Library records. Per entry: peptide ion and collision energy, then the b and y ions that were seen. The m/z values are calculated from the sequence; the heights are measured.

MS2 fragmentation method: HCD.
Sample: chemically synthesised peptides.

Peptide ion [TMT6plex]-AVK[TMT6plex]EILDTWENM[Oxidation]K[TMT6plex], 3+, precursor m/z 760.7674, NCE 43
{301.207, 31} = b1, {376.276, 40} = y1, {379.270, 10} = b3^2, {400.276, 19} = b2, {443.792, 73} = b4^2
{500.334, 35} = b5^2, {523.311, 2} = y2, {527.265, 2} = y6^2, {556.876, 16} = b6^2, {614.389, 100} = b7^2
{637.354, 6} = y3, {664.913, 20} = b8^2, {757.534, 5} = b3, {757.953, 5} = b9^2, {766.397, 4} = y4
{822.474, 7} = b10^2, {879.496, 2} = b11^2, {886.576, 11} = b4, {990.547, 10} = y12^2, {999.660, 6} = b5
{1112.744, 2} = b6, {1227.771, 7} = b7, {1328.819, 2} = b8

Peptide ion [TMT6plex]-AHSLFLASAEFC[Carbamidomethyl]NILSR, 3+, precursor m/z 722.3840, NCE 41
{175.119, 43} = y1, {219.637, 27} = b2^2, {262.151, 23} = y2, {263.153, 89} = b3^2, {301.207, 21} = b1
{319.695, 90} = b4^2, {375.235, 21} = y3, {393.229, 97} = b5^2, {438.266, 49} = b2, {449.771, 18} = b6^2
{485.290, 8} = b7^2, {488.319, 14} = y4, {525.298, 100} = b3, {528.806, 2} = b8^2, {602.362, 21} = y5
{628.845, 2} = b10^2, {638.382, 98} = b4, {762.393, 36} = y6, {764.385, 3} = y13^2, {785.451, 63} = b5
{898.535, 13} = b6, {909.461, 49} = y7, {969.572, 5} = b7, {1038.504, 28} = y8, {1056.604, 2} = b8
{1109.541, 20} = y9, {1196.573, 36} = y10, {1267.610, 23} = y11, {1380.694, 6} = y12, {1527.762, 1} = y13

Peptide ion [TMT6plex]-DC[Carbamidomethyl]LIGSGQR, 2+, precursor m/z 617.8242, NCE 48
{175.119, 100} = y1, {303.178, 7} = y2, {345.197, 76} = b1, {360.199, 10} = y3, {447.231, 6} = y4
{504.252, 18} = y5, {505.228, 99} = b2, {617.337, 11} = y6, {618.312, 55} = b3, {730.421, 5} = y7
{731.396, 12} = b4, {788.417, 10} = b5, {875.449, 2} = b6, {890.451, 18} = y8, {932.471, 1} = b7